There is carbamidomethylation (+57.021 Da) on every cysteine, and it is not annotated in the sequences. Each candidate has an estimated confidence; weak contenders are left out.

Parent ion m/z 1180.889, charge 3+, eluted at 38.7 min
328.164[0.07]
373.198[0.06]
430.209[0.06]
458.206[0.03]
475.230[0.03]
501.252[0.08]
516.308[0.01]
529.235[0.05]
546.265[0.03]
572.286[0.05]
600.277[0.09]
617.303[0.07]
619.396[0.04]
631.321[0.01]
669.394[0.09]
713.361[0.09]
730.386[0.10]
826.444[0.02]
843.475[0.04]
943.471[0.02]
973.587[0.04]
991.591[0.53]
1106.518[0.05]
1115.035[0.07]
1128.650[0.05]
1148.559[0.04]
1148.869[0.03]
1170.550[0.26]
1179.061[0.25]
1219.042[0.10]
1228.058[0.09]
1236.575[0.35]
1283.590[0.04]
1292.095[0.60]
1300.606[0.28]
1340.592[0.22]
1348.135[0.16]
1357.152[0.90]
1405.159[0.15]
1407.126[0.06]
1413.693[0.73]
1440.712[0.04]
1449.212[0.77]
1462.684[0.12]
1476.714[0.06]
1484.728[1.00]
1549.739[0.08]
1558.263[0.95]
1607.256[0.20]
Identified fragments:
1484.728	y26-H3PO4++
1558.263	y27-H3PO4++
1357.152	y23-H3PO4++
1449.212	y25-H3PO4++
1413.693	y24-H3PO4++
991.591	y9
1236.575	y21-H3PO4++
1300.606	y22-H3PO4++
1179.061	y20-H3PO4++
1340.592	y22-H2O++
1607.256	y27++
1462.684	y24++
1219.042	y20-H2O++
730.386	b8
600.277	b7-NH3
713.361	b8-NH3
1228.058	y20++
669.394	y6
617.303	b7
1115.035	y19-H3PO4++
328.164	b4
529.235	b6-NH3
1128.650	y10
619.396	internal-PPKPAK
973.587	y9-H2O
843.475	b9
475.230	b5
458.206	b5-NH3
546.265	b6
826.444	b9-NH3
Sequences that fit: {"GGNVFAALIQDQS(+79.97)EEEEEEEKHPPKPAKPEK": "90%"}
PTMs: phosphorylation on S13 | Theoretical neutral mass: 3539.6457 Da | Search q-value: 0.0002 | Protein match: ATP-binding cassette sub-family F member 1 (ABCF1, Q8NE71) | Residues: 128-158 | Species: Homo sapiens

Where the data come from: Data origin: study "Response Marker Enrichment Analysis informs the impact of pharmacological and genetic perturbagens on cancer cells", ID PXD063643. The sample originates from Homo sapiens. Recorded for this sample: strain: P31/FUJ; material: acute myeloid leukaemia cell line cells; health: acute myeloid leukaemia; treatment: cytarabine; dose: 2 µM; time: 24 h; extract: phosphopeptide enrichment (TiO2). The peptides result from digestion with trypsin. The mass spectrometer used for acquisition was Q Exactive.